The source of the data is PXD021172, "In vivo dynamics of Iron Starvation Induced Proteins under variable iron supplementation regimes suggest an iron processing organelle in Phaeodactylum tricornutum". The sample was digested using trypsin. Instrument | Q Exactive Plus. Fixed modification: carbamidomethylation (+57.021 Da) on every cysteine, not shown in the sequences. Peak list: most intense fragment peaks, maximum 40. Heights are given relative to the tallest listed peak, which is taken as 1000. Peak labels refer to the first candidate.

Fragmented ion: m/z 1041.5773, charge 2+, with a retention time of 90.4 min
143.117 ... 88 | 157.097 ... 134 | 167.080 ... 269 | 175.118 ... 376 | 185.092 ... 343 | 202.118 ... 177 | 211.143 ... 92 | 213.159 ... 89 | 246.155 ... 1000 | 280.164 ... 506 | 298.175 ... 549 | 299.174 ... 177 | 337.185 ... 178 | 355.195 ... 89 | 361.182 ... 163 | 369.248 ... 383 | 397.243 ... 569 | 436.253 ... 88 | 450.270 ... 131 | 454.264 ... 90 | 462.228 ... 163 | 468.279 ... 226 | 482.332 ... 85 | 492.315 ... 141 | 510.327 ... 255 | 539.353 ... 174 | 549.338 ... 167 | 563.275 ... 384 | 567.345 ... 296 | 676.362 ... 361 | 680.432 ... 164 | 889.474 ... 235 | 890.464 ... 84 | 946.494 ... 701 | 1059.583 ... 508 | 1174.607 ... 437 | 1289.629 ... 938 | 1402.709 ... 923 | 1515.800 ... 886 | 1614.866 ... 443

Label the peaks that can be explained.
| m/z | ion |
|---|---|
| 143.12 | a_2 |
| 157.10 | internal PS-CO |
| 167.08 | internal PS-H2O |
| 175.12 | y_1 |
| 185.09 | internal PS |
| 211.14 | internal IP |
| 213.16 | internal LV |
| 246.16 | y_2 |
| 280.16 | internal IPS-H2O |
| 298.18 | internal IPS |
| 337.19 | b_4-H2O |
| 355.20 | b_4 |
| 361.18 | y_3 |
| 397.24 | internal PSLV |
| 450.27 | b_5-H2O |
| 462.23 | y_4 |
| 468.28 | b_5 |
| 510.33 | internal PSLVL |
| 539.35 | a_6 |
| 549.34 | b_6-H2O |
| 563.28 | y_5 |
| 567.35 | b_6 |
| 676.36 | y_6 |
| 680.43 | b_7 |
| 889.47 | y_8 |
| 946.49 | y_9 |
| 1059.58 | y_10 |
| 1174.61 | y_11 |
| 1289.63 | y_12 |
| 1402.71 | y_13 |
| 1515.80 | y_14 |
| 1614.87 | y_15 |

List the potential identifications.
GIPSLVLLDDLGNVITTDAR 0.99

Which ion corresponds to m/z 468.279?
m/z 468.279 is identified as b_5, representing the first 5 residues (GIPSL), charge 1+.

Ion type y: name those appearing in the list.
y1, y2, y3, y4, y5, y6, y8, y9, y10, y11, y12, y13, y14 and y15.